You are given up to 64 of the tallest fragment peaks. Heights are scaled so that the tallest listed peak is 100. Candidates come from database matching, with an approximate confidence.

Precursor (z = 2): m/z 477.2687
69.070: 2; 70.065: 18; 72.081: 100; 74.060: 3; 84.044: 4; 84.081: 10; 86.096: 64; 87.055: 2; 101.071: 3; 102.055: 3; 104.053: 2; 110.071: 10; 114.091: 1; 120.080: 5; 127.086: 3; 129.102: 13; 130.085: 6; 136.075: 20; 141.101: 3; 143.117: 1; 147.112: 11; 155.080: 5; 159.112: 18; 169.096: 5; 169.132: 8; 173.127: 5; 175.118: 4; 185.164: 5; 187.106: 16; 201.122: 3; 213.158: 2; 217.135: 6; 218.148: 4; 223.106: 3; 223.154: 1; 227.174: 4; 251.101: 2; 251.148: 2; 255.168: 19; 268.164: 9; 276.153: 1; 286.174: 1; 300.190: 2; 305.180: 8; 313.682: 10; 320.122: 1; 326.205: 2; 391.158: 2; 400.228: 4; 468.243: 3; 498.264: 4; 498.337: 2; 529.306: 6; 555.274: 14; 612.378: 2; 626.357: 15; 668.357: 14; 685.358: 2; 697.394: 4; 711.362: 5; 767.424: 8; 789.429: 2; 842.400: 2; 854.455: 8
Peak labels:
- 147.112: y1 +K
- 218.148: y2 +A
- 305.180: y3 +S
- 468.243: y4 +Y
- 555.274: y5 +S
- 668.357: y6 +L
- 767.424: y7 +V
- 854.455: y8 +S
- 187.106: b2 +VS
- 286.174: b3 +V
- 129.102: y1-H2O
- 130.085: y1-NH3
- 201.122: y2-NH3
- 169.096: b2-H2O
- 268.164: b3-H2O
- 159.112: a2
- 185.164: internal VL-CO
- 213.158: internal VL
- 223.106: internal SY-CO
- 251.101: internal SY
- 300.190: internal SVL
- 72.081: imm. V
- 84.081: imm. K-NH3
- 86.096: imm. L/I
- 136.075: imm. Y
Assignment: VSVLSYSAK
Assignment confidence: high, 99%
Theoretical neutral mass: 952.5229 Da
Cleavages seen: 8 of 8
Order not shown by the fragments: none

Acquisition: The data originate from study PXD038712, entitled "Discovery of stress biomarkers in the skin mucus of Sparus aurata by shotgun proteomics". Taxon: Sparus aurata. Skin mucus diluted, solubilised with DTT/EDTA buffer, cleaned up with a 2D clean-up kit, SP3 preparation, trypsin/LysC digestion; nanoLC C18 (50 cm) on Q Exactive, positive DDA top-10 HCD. Sample details: material: skin mucus; treatment: hypoxia. Enzyme: trypsin. Which instrument? Q Exactive.